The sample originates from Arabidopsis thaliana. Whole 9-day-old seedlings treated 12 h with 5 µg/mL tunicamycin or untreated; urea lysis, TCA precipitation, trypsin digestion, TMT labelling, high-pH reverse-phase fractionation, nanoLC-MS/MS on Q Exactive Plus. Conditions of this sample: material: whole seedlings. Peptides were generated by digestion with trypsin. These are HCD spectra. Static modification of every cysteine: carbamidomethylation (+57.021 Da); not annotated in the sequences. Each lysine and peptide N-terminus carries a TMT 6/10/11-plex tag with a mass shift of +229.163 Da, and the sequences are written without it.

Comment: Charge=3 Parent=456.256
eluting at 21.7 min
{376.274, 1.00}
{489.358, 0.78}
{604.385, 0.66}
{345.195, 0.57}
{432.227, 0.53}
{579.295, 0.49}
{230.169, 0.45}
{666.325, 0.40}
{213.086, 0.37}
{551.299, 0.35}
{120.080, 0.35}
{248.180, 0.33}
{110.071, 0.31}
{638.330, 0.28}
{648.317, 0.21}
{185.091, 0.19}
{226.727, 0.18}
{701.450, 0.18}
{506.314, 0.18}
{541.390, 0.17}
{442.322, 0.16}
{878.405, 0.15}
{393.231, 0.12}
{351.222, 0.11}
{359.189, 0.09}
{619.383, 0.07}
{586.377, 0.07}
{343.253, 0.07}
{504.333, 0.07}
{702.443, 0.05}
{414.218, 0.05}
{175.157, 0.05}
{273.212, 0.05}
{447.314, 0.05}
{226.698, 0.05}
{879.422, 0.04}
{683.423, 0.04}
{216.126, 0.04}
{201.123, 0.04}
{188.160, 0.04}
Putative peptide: N[+0.9840]SFSPDLK
Confidence: high, 99%
Competing matches: n/a
Modified residues: deamidation on N1
Chemical formula: C56[13C]8H101N11[15N]2O19
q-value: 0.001
Stretches of unproven order: none
Identified fragments: y1 376.274, y2 489.358, y3 604.385, y4 2+ 351.222, b1 345.195, b2 432.227, b3 579.295, b4 666.325, b6 878.405, y3-H2O 586.377, y4-H2O 683.423, b2-H2O 414.218, b4-H2O 648.317, a3 551.299, a4 638.330, internal SP 185.091, internal PD 213.086, immonium F 120.080, intact tag 230.169, b6 isotope 879.422